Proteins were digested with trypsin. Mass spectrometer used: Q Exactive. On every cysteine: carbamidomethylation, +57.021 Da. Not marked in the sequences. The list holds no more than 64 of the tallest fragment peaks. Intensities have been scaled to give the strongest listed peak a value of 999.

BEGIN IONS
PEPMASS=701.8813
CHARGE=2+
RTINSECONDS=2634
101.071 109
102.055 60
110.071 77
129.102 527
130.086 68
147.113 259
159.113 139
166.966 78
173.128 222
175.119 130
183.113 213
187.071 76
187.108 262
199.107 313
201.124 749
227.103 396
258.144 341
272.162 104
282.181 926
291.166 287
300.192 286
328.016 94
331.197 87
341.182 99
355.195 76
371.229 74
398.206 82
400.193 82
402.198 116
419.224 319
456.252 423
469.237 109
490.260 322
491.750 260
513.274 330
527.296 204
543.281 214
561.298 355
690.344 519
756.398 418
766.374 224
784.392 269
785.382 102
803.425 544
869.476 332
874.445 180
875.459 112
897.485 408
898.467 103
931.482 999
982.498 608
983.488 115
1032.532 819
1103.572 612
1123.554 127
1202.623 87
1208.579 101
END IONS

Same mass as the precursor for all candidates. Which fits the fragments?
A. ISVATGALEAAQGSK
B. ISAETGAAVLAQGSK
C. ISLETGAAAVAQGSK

The answer is A, ISVATGALEAAQGSK.

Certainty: 0.99
Ion assignments:
mz,ion
931.482,y10
282.181,b3-H2O
1032.532,y11
201.124,b2
1103.572,y12
803.425,y8
129.102,y1-H2O
690.344,y7
561.298,y6
258.144,internal SVA
490.260,y5
419.224,y4
291.166,y3
300.192,b3
187.108,internal SV
147.113,y1
173.128,a2
183.113,b2-H2O
159.113,internal SV-CO
402.198,y4-NH3
101.071,imm Q
272.162,internal VAT
1202.623,y13
371.229,b4
130.086,y1-NH3
102.055,imm E